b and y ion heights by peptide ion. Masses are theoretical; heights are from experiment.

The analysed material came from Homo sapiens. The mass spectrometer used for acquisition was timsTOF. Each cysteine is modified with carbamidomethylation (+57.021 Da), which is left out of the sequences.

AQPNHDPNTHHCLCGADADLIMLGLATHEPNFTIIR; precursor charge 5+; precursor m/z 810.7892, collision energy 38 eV
288.203 ... 6 (y2)
502.335 ... 21 (y4)
563.804 ... 21 (y9²⁺)
614.328 ... 14 (y10²⁺)
649.403 ... 9 (y5)
649.846 ... 29 (y11²⁺)
663.284 ... 18 (b6)
705.292 ... 47 (b12²⁺)
706.388 ... 24 (y12²⁺)
734.899 ... 100 (y13²⁺)
763.446 ... 17 (y6)
791.441 ... 55 (y14²⁺)
841.849 ... 23 (b14²⁺)
856.961 ... 44 (y15²⁺)
860.499 ... 34 (y7)
870.360 ... 9 (b15²⁺)
905.878 ... 23 (b16²⁺)
913.503 ... 35 (y16²⁺)
963.392 ... 37 (b17²⁺)
970.045 ... 9 (y17²⁺)
989.541 ... 12 (y8)
1027.559 ... 16 (y18²⁺)
1056.424 ... 68 (b19²⁺)
1112.487 ... 8 (b10)
1112.966 ... 56 (b20²⁺)
1120.591 ... 14 (y20²⁺)
1126.600 ... 11 (y9)
1169.508 ... 17 (b21²⁺)
1227.648 ... 18 (y10)
1235.028 ... 17 (b22²⁺)
1249.546 ... 20 (b11)

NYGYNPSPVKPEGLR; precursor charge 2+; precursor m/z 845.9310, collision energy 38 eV
278.114 ... 100 (b2)
335.135 ... 90 (b3)
498.198 ... 42 (b4)
571.320 ... 60 (y5)
612.241 ... 32 (b5)
699.415 ... 33 (y6)
895.536 ... 46 (y8)
1079.621 ... 67 (y10)
1120.542 ... 63 (b10)

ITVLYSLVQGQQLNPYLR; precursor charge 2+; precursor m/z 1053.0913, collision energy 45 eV
288.203 ... 14 (y2)
314.207 ... 26 (b3)
427.292 ... 15 (b4)
451.266 ... 12 (y3)
548.319 ... 100 (y4)
590.355 ... 19 (b5)
662.362 ... 25 (y5)
677.387 ... 17 (b6)
775.446 ... 25 (y6)
790.471 ... 9 (b7)
889.539 ... 28 (b8)
903.505 ... 17 (y7)
1017.598 ... 14 (b9)
1031.563 ... 18 (y8)
1074.619 ... 18 (b10)
1088.585 ... 25 (y9)
1202.678 ... 28 (b11)
1216.643 ... 23 (y10)
1315.712 ... 6 (y11)
1330.737 ... 11 (b12)
1443.821 ... 10 (b13)
1515.828 ... 16 (y13)
1557.864 ... 13 (b14)
1678.891 ... 11 (y14)

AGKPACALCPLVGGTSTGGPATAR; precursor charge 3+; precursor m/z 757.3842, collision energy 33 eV
465.220 ... 63 (b9²⁺)
515.294 ... 39 (y5)
566.291 ... 57 (y13²⁺)
570.289 ... 27 (b11²⁺)
572.315 ... 28 (y6)
585.281 ... 17 (b6)
629.337 ... 74 (y7)
648.334 ... 33 (b13²⁺)
656.318 ... 17 (b7)
727.368 ... 41 (b15²⁺)
730.384 ... 29 (y8)
751.375 ... 100 (y16²⁺)
817.416 ... 67 (y9)
918.464 ... 33 (y10)
929.433 ... 31 (b9)
1012.998 ... 19 (b22²⁺)
1032.507 ... 46 (y12)
1131.575 ... 17 (y13)
1295.660 ... 15 (b13)

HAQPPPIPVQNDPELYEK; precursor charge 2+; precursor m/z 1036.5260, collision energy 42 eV
337.162 ... 58 (b3)
741.404 ... 44 (b7)
778.398 ... 100 (y6)
937.525 ... 24 (b9)
1331.648 ... 53 (y11)

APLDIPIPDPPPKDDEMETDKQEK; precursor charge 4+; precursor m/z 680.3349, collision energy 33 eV
282.181 ... 16 (b3)
374.695 ... 18 (y6²⁺)
397.208 ... 58 (b4)
404.214 ... 14 (y3)
504.737 ... 16 (y8²⁺)
510.292 ... 100 (b5)
532.309 ... 15 (y4)
569.258 ... 13 (y9²⁺)
607.345 ... 20 (b6)
647.336 ... 15 (y5)
684.285 ... 31 (y11²⁺)
720.429 ... 17 (b7)
748.333 ... 12 (y12²⁺)
748.384 ... 7 (y6)
796.859 ... 30 (y13²⁺)
845.385 ... 43 (y14²⁺)
877.426 ... 6 (y7)
893.912 ... 33 (y15²⁺)
932.509 ... 26 (b9)
951.425 ... 16 (y16²⁺)
999.952 ... 27 (y17²⁺)
1008.467 ... 7 (y8)
1029.562 ... 8 (b10)
1105.020 ... 11 (y19²⁺)
1137.509 ... 7 (y9)
1161.562 ... 13 (y20²⁺)
1252.536 ... 8 (y10)

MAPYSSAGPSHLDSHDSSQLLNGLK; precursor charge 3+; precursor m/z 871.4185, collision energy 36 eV
637.265 ... 35 (b6)
649.839 ... 57 (y12²⁺)
707.352 ... 69 (y13²⁺)
708.302 ... 62 (b7)
765.324 ... 57 (b8)
952.977 ... 100 (y18²⁺)
959.552 ... 48 (y9)
988.495 ... 58 (y19²⁺)
1032.011 ... 96 (y20²⁺)
1075.527 ... 66 (y21²⁺)
1086.467 ... 68 (b11)
1199.551 ... 25 (b12)
1205.585 ... 42 (y23²⁺)
1314.578 ... 20 (b13)

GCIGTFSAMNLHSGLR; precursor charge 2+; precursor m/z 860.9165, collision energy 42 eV
331.143 ... 14 (b3)
345.224 ... 39 (y3)
388.165 ... 100 (b4)
432.257 ... 24 (y4)
489.213 ... 49 (b5)
569.315 ... 50 (y5)
682.399 ... 13 (y6)
796.442 ... 53 (y7)
925.391 ... 29 (b9)
927.483 ... 29 (y8)
998.520 ... 22 (y9)
1039.434 ... 19 (b10)
1085.552 ... 61 (y10)
1152.518 ... 21 (b11)
1232.620 ... 15 (y11)
1289.577 ... 31 (b12)
1390.690 ... 20 (y13)

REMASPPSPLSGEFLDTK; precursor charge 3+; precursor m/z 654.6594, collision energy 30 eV
286.151 ... 12 (b2)
336.660 ... 33 (b6²⁺)
363.187 ... 23 (y3)
385.187 ... 37 (b7²⁺)
417.191 ... 32 (b3)
476.271 ... 40 (y4)
477.229 ... 46 (b9²⁺)
488.229 ... 22 (b4)
533.771 ... 62 (b10²⁺)
553.790 ... 44 (y10²⁺)
575.261 ... 100 (b5)
577.287 ... 33 (b11²⁺)
597.306 ... 28 (y11²⁺)
623.340 ... 11 (y5)
672.313 ... 38 (b6)
694.359 ... 33 (y13²⁺)
743.853 ... 41 (b14²⁺)
752.383 ... 35 (y6)
769.366 ... 36 (b7)
809.404 ... 37 (y7)
856.398 ... 45 (b8)
896.436 ... 36 (y8)
1009.520 ... 12 (y9)
1106.573 ... 19 (y10)
1193.605 ... 25 (y11)
1290.658 ... 13 (y12)
1339.631 ... 26 (b13)